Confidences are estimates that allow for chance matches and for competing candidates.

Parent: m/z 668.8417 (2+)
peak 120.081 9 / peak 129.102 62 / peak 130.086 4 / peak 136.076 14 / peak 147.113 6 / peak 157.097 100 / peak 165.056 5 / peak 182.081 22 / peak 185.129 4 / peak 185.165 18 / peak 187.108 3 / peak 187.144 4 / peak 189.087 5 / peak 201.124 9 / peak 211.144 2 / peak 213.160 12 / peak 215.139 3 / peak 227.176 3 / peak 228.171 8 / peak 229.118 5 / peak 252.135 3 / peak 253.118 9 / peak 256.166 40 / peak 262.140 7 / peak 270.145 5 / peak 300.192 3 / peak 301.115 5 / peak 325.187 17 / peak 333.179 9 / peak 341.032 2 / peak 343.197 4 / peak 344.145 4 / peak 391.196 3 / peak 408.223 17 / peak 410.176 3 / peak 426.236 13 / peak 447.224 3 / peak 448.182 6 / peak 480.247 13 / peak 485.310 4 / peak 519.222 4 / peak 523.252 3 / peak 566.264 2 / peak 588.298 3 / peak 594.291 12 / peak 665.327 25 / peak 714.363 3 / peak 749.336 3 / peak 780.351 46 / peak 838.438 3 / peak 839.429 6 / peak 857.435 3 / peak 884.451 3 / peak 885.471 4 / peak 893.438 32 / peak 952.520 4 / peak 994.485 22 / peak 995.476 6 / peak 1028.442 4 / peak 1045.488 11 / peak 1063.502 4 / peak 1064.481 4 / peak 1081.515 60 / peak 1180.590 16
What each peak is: 147.113 [y1 +K], 262.140 [y2 +D], 333.179 [y3 +A], 480.247 [y4 +F], 594.291 [y5 +N], 665.327 [y6 +A], 780.351 [y7 +D], 893.438 [y8 +I], 447.224 [y8 2+], 994.485 [y9 +T], 1081.515 [y10 +S], 1180.590 [y11 +V], 157.097 [b1 +(carb)-L], 256.166 [b2 +V], 343.197 [b3 +S], 857.435 [b8], 130.086 [y1-NH3], 1063.502 [y10-H2O], 1064.481 [y10-NH3], 325.187 [b3-H2O], 426.236 [b4-H2O], 839.429 [b8-H2O], 129.102 [a1], 228.171 [a2], 187.108 [internal VS], 187.144 [internal TI-CO], 189.087 [internal ST], 201.124 [internal ID-CO], 215.139 [internal TI], 229.118 [internal ID], 301.115 [internal DAN], 448.182 [internal DANF], 120.081 [F immonium]
Top hit: (carb)-LVSTIDANFADK
P(correct): 75%
Observed mass: 1335.669 Da

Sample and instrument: Digest: trypsin. Fragment ions were generated by HCD.